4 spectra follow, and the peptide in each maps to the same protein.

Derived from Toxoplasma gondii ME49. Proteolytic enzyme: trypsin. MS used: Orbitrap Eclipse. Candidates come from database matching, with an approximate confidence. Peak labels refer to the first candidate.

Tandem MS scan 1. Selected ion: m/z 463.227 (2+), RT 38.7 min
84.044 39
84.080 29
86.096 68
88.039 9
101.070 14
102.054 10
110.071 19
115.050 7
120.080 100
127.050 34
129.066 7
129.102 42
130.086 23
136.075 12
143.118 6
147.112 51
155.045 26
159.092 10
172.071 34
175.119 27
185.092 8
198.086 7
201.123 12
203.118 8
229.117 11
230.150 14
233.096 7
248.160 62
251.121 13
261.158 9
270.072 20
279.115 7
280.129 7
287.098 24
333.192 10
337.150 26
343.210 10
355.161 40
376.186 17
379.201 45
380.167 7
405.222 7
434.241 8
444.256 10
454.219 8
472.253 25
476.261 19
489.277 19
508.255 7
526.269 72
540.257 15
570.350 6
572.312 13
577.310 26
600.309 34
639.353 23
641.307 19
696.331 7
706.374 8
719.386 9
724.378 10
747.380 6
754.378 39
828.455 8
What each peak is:
84.08  imm. K-NH3
86.10  imm. L/I
88.04  imm. D
120.08  imm. F
129.10  y1-H2O+
130.09  y1-NH3+
147.11  y1+
155.05  b2-NH3+
172.07  b2+
201.12  int(DL-CO)
229.12  int(DL)
230.15  y2-H2O+
233.10  int(MT)
248.16  y2+
251.12  int(FM-CO)
261.16  int(LF)
270.07  b3-NH3+
279.12  int(FM)
287.10  b3+
376.19  int(DLF)
379.20  y3+
454.22  parent-H2O++
508.26  y4-H2O+
526.27  y4+
639.35  y5+
754.38  y6+
Matches: {"GNDLFMTK": 0.99}

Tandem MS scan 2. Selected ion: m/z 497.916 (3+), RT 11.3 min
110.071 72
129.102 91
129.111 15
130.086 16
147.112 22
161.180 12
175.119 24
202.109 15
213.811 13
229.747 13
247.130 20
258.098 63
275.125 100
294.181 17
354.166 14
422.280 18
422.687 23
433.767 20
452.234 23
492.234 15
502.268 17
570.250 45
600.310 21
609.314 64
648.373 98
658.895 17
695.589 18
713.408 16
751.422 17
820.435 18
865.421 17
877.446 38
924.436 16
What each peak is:
110.07  imm. H
129.10  y1-H2O+
130.09  y1-NH3+
147.11  y1+
247.13  a2+
275.13  b2+
294.18  y2+
354.17  b3-H2O+
422.28  y3+
422.69  b8++
452.23  y12+++
492.23  parent-NH3+++
502.27  int(PEKF)
570.25  int(PDKGGD)
600.31  y11-H2O++
609.31  y11++
648.37  y5+
820.44  y7+
877.45  y8+
Matches: {"HHPDKGGDPEKFK": 0.99}

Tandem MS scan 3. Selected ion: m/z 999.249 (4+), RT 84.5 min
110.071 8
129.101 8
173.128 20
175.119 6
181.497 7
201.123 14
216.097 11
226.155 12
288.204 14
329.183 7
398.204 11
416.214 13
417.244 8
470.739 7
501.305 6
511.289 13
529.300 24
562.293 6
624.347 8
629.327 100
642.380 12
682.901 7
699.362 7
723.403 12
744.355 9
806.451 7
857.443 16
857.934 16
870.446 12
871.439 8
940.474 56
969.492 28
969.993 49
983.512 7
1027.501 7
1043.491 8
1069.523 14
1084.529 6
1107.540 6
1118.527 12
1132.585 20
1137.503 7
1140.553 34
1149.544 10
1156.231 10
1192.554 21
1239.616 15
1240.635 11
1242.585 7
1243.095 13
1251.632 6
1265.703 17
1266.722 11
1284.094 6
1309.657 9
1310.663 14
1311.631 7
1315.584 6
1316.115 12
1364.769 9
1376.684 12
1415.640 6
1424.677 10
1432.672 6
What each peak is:
110.07  imm. H
173.13  a2+
175.12  y1+
201.12  b2+
216.10  int(SQ)
226.16  int(PK)
288.20  y2+
329.18  int(LSQ)
398.20  b4-H2O+
416.21  b4+
417.24  y3+
470.74  y8++
501.31  a5+
511.29  b5-H2O+
529.30  b5+
624.35  b12-H2O++
629.33  y5+
642.38  b6+
682.90  b13++
699.36  int(PHVEVH)
744.36  y6+
940.47  y8+
969.49  y17++
969.99  y17++ isotope
1069.52  y9+
1084.53  y19++
1140.55  y10+
1192.55  y21++
1239.62  y11+
1265.70  b12+
1309.66  b24++
1315.58  y23++
1364.77  b13+
1376.68  y12+
Matches: {"SLSQILPKPTEAVM(ox)VSEDDPHVEVHVAEPVDPDELR": 0.98}

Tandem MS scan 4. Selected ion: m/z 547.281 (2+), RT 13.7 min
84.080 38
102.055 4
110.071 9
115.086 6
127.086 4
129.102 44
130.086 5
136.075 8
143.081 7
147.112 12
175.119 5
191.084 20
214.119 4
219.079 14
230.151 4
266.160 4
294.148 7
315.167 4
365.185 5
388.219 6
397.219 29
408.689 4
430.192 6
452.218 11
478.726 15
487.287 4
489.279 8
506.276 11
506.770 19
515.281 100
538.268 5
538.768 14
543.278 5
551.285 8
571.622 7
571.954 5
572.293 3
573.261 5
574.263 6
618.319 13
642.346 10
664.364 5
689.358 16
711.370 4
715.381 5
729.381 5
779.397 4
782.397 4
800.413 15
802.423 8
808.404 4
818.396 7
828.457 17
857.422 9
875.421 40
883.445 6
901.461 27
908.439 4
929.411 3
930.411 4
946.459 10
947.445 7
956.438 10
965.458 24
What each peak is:
84.08  imm. K-NH3
102.06  imm. E
129.10  y1-H2O+
130.09  y1-NH3+
147.11  y1+
230.15  y2-CH4SO+
294.15  y2+
315.17  b3+
365.19  y3+
388.22  y4-CH4SO+
430.19  b4+
452.22  y4+
487.29  y5-CH4SO+
515.28  a5+
538.77  parent-NH3++
543.28  b5+
551.29  y5+
642.35  b6+
664.36  y6+
711.37  b7-H2O+
729.38  b7+
779.40  y7+
782.40  b8-H2O+
800.41  b8+
883.45  b9-CH4SO+
901.46  y9-CH4SO+
908.44  y8+
947.45  b9+
965.46  y9+
Matches: {"KGEDIVSAM(ox)K": 0.99}
Likely interfering peptide: M(ox)AGEAESNLR [z=2] - y1+ 175.12, b2+ 219.08, y4+ 489.28, y5+ 618.32, y6+ 689.36, y7+ 818.40, y8+ 875.42, y9+ 946.46

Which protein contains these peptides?
DnaJ family chaperone, putative (TGME49_311240, A0A125YKU4).

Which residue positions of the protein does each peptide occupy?
HHPDKGGDPEKFK (56-68), KGEDIVSAMK (125-134), GNDLFMTK (276-283), SLSQILPKPTEAVMVSEDDPHVEVHVAEPVDPDELR (360-395).

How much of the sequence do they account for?
Residue count: 67 covered of 426 total (16%).